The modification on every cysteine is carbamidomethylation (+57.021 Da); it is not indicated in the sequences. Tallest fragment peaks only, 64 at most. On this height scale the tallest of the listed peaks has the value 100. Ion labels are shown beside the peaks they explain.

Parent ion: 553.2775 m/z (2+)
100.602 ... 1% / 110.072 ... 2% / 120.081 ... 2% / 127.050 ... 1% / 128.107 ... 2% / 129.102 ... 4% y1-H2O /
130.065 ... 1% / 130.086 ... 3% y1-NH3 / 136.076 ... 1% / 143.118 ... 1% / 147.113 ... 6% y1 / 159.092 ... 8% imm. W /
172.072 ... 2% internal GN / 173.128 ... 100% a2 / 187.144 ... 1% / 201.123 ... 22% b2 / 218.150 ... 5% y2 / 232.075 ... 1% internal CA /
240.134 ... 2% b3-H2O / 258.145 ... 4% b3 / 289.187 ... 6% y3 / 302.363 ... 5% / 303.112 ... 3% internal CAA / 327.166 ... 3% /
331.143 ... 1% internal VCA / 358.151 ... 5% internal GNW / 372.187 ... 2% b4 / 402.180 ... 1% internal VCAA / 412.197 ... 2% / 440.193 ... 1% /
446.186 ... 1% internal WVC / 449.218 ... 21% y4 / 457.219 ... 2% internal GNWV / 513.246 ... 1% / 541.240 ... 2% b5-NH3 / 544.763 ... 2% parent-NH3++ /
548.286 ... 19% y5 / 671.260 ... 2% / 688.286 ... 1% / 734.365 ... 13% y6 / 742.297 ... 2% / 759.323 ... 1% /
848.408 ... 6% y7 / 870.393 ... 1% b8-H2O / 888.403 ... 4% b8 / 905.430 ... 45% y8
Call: SLGNWVCAAK
Assignment confidence: 99%
Mods: only the fixed ones; Chemical formula: C48H76N14O14S; Precursor mass error: +1.7 ppm; Backbone bonds with an ion: 8 of 9; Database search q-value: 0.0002; Organism: Gallus gallus; Order taken from the database: S1-L2

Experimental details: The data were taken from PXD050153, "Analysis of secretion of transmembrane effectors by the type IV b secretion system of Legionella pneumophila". The sample under study is from Legionella pneumophila. Enzyme: trypsin. Instrument: Q Exactive; fragmentation: HCD.